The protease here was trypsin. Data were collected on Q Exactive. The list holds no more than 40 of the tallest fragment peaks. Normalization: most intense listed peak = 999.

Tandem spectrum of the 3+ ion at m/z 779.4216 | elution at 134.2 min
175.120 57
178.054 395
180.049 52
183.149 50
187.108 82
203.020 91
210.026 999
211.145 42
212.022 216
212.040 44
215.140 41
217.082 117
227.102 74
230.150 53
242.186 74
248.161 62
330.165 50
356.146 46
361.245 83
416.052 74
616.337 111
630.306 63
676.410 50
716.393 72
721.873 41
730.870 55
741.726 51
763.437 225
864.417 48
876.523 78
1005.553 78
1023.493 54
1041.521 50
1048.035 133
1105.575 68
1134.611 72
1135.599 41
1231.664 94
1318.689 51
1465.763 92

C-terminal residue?
Lysine (K).

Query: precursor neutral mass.
2335.243 Da, from (m/z − 1.00728) × 3.

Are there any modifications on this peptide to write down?
The answer is no.

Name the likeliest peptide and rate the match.
IKDGETKVFSPEEISAMILTK - firm, 99%

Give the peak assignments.
230.150 is y2-H2O; 242.186 is b2; 248.161 is y2; 330.165 is EIS internal; 356.146 is PEE internal; 361.245 is y3; 616.337 is y11(2+); 676.410 is y6; 730.870 is b13(2+); 741.726 is y20(3+); 763.437 is y7; 876.523 is y8; 1048.035 is y19(2+); 1134.611 is y10; 1231.664 is y11; 1318.689 is y12; 1465.763 is y13